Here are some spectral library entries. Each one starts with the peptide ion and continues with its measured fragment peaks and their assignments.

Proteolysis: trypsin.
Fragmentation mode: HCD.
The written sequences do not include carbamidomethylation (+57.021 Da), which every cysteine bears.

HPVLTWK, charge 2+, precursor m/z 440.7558
70.07,30.6 (immonium P)
72.08,49.7 (immonium V)
74.06,9.4 (immonium T)
84.05,15.2
84.08,24.9 (immonium K-NH3)
85.04,3.6
86.10,100.0 (immonium L/I)
88.04,11.3
101.07,8.3
102.06,7.3
110.07,80.7 (immonium H)
112.09,3.7
116.07,4.4
120.08,39.7
129.10,27.4 (y1-H2O)
130.07,6.1
130.09,19.5 (y1-NH3)
136.08,28.0
138.07,3.5
143.12,6.7
147.11,27.1 (y1)
157.13,3.5
158.09,4.4
159.09,13.8 (immonium W)
169.13,5.3 (PV-CO internal)
171.11,6.1
171.15,4.5
173.13,4.8
175.12,16.4
185.16,22.2 (VL-CO internal)
186.12,4.8
197.13,7.0 (PV internal)
201.12,3.5
213.16,5.7 (VL internal)
214.12,4.6
228.13,11.7
233.09,3.5
235.12,7.6 (b2)
237.14,4.2
249.60,6.3
251.10,64.3
258.14,11.4
263.10,5.0
263.60,11.5
276.15,11.1
279.10,7.4
298.19,5.1
304.16,9.5
316.18,4.2 (b3-H2O)
327.20,4.7
363.20,9.4
375.23,8.4
397.14,5.9
431.75,3.6 (prec-H2O++)
434.24,7.1 (y3)
458.31,5.1
489.27,11.8
490.26,5.1
520.24,3.9
521.27,5.3
547.33,3.8 (y4)
602.35,14.9
667.30,11.0
743.44,6.8 (y6)
Assignment confidence: 0.99

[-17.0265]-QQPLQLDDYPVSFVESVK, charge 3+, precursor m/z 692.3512
147.11,9.9 (y1)
169.13,33.3 (PV-CO internal)
183.15,31.7 (PL-CO internal)
187.11,7.0 (VS internal)
195.08,5.7
197.13,21.0 (PV internal)
207.11,8.7 (SF-CO internal)
211.14,17.4 (PL internal)
212.10,10.1 (a2)
219.15,5.3 (FV-CO internal)
225.12,4.7
228.17,12.6 (y2-H2O)
229.12,7.8 (LD internal)
235.11,9.2 (SF internal)
240.10,23.6 (b2)
242.15,7.4 (LQ internal)
246.18,5.1 (y2)
247.14,4.6 (FV internal)
266.15,5.1 (PVS-H2O internal)
284.16,8.8 (PVS internal)
298.14,5.4
309.16,5.7 (a3)
333.21,19.2 (y3)
334.18,6.6 (VSF internal)
337.15,27.3 (b3)
339.20,77.4 (QPL internal)
344.15,15.7 (LDD internal)
422.24,10.0 (a4)
431.23,6.6 (PVSF internal)
444.24,5.6 (y4-H2O)
447.23,5.8
450.24,16.9 (b4)
452.29,6.1 (PLQL internal)
454.19,8.5
455.18,7.2
462.26,18.9 (y4)
467.27,7.1 (QPLQ internal)
472.20,9.6 (QLDD internal)
496.28,22.1 (y9++)
532.24,5.9
561.33,22.8 (y5)
567.31,16.2 (PLQLD internal)
578.30,17.0 (b5)
584.29,5.6
631.31,5.4
659.34,4.9 (PVSFVE internal)
664.34,6.9
665.32,9.4
682.34,45.1 (PLQLDD internal)
708.40,24.5 (y6)
728.37,5.4
742.38,8.1
746.37,4.7
761.42,5.1
795.43,100.0 (y7)
817.41,6.6
827.41,5.8
845.40,24.2
894.49,29.2 (y8)
974.49,7.7
991.55,57.7 (y9)
993.54,7.1
1154.61,4.8 (y10)
1384.66,7.4 (y12)
Assignment confidence: 0.99

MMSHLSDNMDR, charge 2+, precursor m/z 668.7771
94.49,8.8
104.05,24.2 (immonium M)
106.05,7.8
110.07,100.0 (immonium H)
112.09,11.9 (immonium R-NH3)
120.08,8.9
126.05,10.3
127.12,8.4
129.10,25.4
133.04,9.0
136.08,23.8
136.62,13.9
147.11,20.9
158.09,12.1 (y1-NH3)
159.09,40.8
170.06,10.1
173.13,8.6
175.12,81.2 (y1)
179.09,9.4
180.46,9.3
185.17,30.6
187.09,33.2
195.09,9.6
197.10,12.1 (SH-CO internal)
204.08,9.8
213.16,13.7
223.16,8.9 (HL-CO internal)
225.10,49.5 (SH internal)
235.09,23.5 (a2)
239.35,9.9
251.15,12.5 (HL internal)
263.09,24.6 (b2)
273.12,25.5 (y2-NH3)
338.18,14.1 (SHL internal)
352.20,10.1
359.03,24.4
459.18,17.6 (a4)
460.25,10.8
487.18,25.9 (b4)
494.22,39.2 (y8++)
497.18,11.3
535.23,47.0 (y4)
537.74,27.7 (y9++)
630.33,26.2
650.25,17.4
652.30,12.2
737.29,99.3 (y6)
805.41,13.3
850.37,87.5 (y7)
864.38,20.7
987.43,25.8 (y8)
1074.46,30.9 (y9)
1076.48,14.0
1122.49,15.8
1199.48,10.4
Assignment confidence: 0.99

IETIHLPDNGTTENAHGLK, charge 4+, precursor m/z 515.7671
147.11,90.0 (y1)
156.08,77.2
159.08,44.4
175.12,38.7
183.11,40.2
183.15,28.6
185.09,39.8
185.16,27.5
187.14,33.5
199.18,36.4
201.12,76.4
207.11,53.6
212.10,43.4
213.09,35.6
215.14,87.7 (a2)
221.13,55.7
223.16,63.2
229.12,100.0
233.16,49.9
234.12,27.3
243.13,38.3 (b2)
249.12,29.2
251.15,95.5
255.15,38.9
288.20,28.1
317.22,46.1 (y3)
352.20,60.7 (TIH internal)
424.72,30.8
435.23,31.9 (y8++)
454.28,44.2 (y4)
463.23,45.6 (HLPD internal)
465.28,30.0 (TIHL internal)
481.24,41.6 (ETIH internal)
520.28,37.3
525.32,25.7 (y5)
526.76,38.8
545.32,32.2
566.33,26.8 (a5)
576.32,37.9 (b5-H2O)
577.29,61.3
586.28,54.6
594.33,52.5 (b5)
629.40,69.1
638.29,56.9
639.37,36.7
642.82,52.0
657.33,46.3
659.32,26.7
677.32,29.4 (y13++)
694.33,31.2
716.86,33.5
730.45,47.6
751.38,60.8 (y7-NH3)
758.38,61.7
768.40,54.9 (y7)
799.48,34.9
801.49,86.6
802.50,49.3
803.38,47.5
817.42,46.0
869.45,69.8 (y8)
905.45,62.8
916.51,68.7
1052.52,29.2
Assignment confidence: 0.98